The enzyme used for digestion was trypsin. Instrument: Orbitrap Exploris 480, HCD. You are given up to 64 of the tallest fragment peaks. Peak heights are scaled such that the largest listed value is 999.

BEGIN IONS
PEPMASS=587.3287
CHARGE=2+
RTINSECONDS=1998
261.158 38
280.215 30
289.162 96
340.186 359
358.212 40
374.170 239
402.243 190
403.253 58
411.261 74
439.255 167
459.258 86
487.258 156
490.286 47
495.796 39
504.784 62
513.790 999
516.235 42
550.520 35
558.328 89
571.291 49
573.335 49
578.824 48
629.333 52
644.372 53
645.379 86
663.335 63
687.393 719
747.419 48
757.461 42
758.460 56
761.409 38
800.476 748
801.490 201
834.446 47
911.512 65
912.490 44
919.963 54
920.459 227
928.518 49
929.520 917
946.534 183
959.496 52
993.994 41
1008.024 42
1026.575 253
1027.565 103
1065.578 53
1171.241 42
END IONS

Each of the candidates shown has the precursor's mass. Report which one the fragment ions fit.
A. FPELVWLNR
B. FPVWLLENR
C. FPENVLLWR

It is A, FPELVWLNR.

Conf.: 0.90
Peak annotations: y2 289.162 | internal PEL 340.186 | b3 374.170 | y3 402.243 | internal PELV 439.255 | a4 459.258 | b4 487.258 | y8-H2O++ 504.784 | y8++ 513.790 | y5 687.393 | y6 800.476 | y7-H2O 911.512 | y7-NH3 912.490 | y7 929.520 | y8 1026.575